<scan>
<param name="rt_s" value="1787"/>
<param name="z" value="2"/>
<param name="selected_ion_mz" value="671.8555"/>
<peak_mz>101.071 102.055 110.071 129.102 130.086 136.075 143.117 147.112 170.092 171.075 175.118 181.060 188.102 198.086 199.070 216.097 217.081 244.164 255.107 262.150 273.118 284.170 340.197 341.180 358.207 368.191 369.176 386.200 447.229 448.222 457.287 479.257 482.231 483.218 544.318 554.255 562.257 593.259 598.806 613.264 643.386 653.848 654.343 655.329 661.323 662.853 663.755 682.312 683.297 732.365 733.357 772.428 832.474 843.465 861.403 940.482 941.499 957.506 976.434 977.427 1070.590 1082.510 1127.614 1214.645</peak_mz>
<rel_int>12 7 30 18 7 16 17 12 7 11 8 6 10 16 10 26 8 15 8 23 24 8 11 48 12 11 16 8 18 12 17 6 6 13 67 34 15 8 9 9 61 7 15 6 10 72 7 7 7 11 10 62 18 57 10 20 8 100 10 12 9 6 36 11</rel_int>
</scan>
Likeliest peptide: QSGINAEVSGRPK [almost certain, 99%]
Modifications: none | Elemental formula: C55H95N19O20 | Error: -2.7 ppm | Matched intensity: 68% | Protein's organism: Vibrio cholerae | Order not shown by the fragments: G10-R11
Annotation: 147.112 y1, 244.164 y2, 457.287 y4, 544.318 y5, 643.386 y6, 772.428 y7, 843.465 y8, 957.506 y9, 479.257 y9++, 1070.590 y10, 1127.614 y11, 1214.645 y12, 216.097 b2, 273.118 b3, 386.200 b4, 598.806 b12++, 129.102 y1-H2O, 130.086 y1-NH3, 940.482 y9-NH3, 198.086 b2-H2O, 199.070 b2-NH3, 255.107 b3-H2O, 368.191 b4-H2O, 369.176 b4-NH3, 482.231 b5-H2O, 483.218 b5-NH3, 554.255 b6-NH3, 682.312 b7-H2O, 683.297 b7-NH3, 1082.510 b11-NH3, 101.071 a1, 188.102 a2, 358.207 a4, 662.853 p-H2O++, 102.055 imm(E)

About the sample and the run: The biological source of the sample is Vibrio cholerae O1 biovar El Tor str. N16961. Sample details: material: cell lysate immunoprecipitate; genotype: wild type with SPA-tagged vcdP over-expression plasmid; treatment: anti-FLAG pull-down; medium: LB; time: mid-log phase. Proteins were subjected to digestion with trypsin. Precursors were fragmented using HCD; instrument: Q Exactive Plus.